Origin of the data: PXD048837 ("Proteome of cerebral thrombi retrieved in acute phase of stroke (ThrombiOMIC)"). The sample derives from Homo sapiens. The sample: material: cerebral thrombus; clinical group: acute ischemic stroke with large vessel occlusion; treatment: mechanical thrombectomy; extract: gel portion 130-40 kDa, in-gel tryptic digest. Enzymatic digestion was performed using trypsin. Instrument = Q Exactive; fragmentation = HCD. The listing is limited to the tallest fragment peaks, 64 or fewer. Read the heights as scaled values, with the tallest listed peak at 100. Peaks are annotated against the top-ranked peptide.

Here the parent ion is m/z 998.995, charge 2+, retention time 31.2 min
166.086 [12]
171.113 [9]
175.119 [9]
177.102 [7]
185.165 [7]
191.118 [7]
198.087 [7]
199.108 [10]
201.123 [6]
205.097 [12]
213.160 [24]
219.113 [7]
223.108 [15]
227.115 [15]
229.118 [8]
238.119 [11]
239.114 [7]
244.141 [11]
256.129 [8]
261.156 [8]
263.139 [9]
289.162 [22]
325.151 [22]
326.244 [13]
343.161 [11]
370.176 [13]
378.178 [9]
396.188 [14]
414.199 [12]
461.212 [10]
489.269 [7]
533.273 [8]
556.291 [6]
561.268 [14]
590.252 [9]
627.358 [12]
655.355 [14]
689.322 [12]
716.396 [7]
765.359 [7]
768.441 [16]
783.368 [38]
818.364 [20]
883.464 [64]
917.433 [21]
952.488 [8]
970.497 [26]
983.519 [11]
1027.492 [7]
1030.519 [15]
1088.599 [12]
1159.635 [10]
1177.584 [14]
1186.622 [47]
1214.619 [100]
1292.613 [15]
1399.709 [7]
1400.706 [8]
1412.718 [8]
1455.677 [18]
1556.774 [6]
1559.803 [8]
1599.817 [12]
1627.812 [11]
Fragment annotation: y1 (166.086), int PT-CO (171.113), int VL-CO (185.165), int AF-CO (191.118), int PT (199.108), int LD-CO (201.123), y2-H2O (205.097), int VL (213.160), int AF (219.113), y2 (223.108), b2-NH3 (227.115), int LD (229.118), int PTG-H2O (238.119), b2 (244.141), int PTG (256.129), int PTGS (343.161), y3 (370.176), int PTGSA (414.199), b5 (556.291), int PTGSAF (561.268), a6 (627.358), b6 (655.355), y8-H2O (765.359), b7 (768.441), y8 (783.368), b8 (883.464), b9-H2O (952.488), b9 (970.497), y10 (1027.492), a11 (1186.622), b11 (1214.619), b13 (1412.718), b15 (1556.774), a16 (1599.817), b16 (1627.812)
Peptide call: SRPSQVLDSPFPTGSAFGF [very high, 99%]
Modifications: none | Monoisotopic mass: 1995.9690 Da | Intensity explained: 64% | Backbone bonds with an ion: 12 of 18 | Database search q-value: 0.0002 | Organism: Homo sapiens | Peptide ends: one end was not made by the enzyme | Order taken from the database: S1-R2, P3-Q5, P10-F11, P12-T13, G14-S15